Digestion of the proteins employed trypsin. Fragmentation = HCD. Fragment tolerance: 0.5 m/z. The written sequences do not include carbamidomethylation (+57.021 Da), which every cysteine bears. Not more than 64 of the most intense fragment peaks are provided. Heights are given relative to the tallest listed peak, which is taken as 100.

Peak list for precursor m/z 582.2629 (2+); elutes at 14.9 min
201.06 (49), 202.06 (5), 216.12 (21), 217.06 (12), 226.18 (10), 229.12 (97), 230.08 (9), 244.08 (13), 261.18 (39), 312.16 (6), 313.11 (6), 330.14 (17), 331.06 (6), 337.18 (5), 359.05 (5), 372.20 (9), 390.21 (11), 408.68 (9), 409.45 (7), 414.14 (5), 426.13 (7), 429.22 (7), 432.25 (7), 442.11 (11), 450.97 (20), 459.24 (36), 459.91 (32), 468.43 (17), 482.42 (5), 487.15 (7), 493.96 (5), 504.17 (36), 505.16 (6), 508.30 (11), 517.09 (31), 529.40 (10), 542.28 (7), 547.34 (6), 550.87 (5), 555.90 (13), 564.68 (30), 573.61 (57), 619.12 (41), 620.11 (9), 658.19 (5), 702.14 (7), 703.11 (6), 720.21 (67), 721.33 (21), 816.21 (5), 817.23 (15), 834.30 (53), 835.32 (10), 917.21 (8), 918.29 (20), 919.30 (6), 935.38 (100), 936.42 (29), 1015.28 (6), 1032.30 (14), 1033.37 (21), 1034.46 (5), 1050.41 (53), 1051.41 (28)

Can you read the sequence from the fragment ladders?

Taking the precursor at m/z 582.2629 with its charge of 2+, we get a neutral mass of 1162.511 Da.

y ladder (C-terminus first), start = water + proton (19.018):
y2 261.18: +242.16 = a gap that fits E + L/I, or K/Q + N (order open)
y3 390.21: +129.03 = E
y4 504.17: +113.96 = N
y5 619.12: +114.95 = D
y6 720.21: +101.09 = T
y7 834.30: +114.09 = N
y8 935.38: +101.08 = T
y9 1050.41: +115.03 = D
Step from the final y ion to the whole peptide (MH+): 113.11 = L/I

b ladder as read from the N-terminus, with a proton (1.007) as the base:
b2 229.12: +228.11 = a gap that fits D + L/I, or E + V, or M + P, or N + N (order open)
b3 330.14: +101.02 = T

Result: LDTNTDNE<242.16>, incomplete where a mass is shown. L stands for leucine or isoleucine, which have the same mass.

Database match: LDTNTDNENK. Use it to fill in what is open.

242.16: NK, 242.138 by calculation
Calculated mass 1162.510 Da; observed 1162.511 Da.

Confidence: very strong, 99%
Interpreted peaks: 201.06 -> a2, 229.12 -> b2, 244.08 -> y2-NH3, 261.18 -> y2, 312.16 -> b3-H2O, 330.14 -> b3, 372.20 -> y3-H2O, 390.21 -> y3, 408.68 -> y7-H2O²⁺, 426.13 -> b4-H2O, 468.43 -> y8²⁺, 487.15 -> y4-NH3, 504.17 -> y4, 505.16 -> y4 M+1, 573.61 -> precursor-H2O²⁺, 619.12 -> y5, 620.11 -> y5 M+1, 720.21 -> y6, 721.33 -> y6 M+1, 817.23 -> y7-NH3, 834.30 -> y7, 835.32 -> y7 M+1, 918.29 -> y8-NH3, 919.30 -> y8-NH3 M+1, 935.38 -> y8, 936.42 -> y8 M+1, 1033.37 -> y9-NH3, 1034.46 -> y9-NH3 M+1, 1050.41 -> y9, 1051.41 -> y9 M+1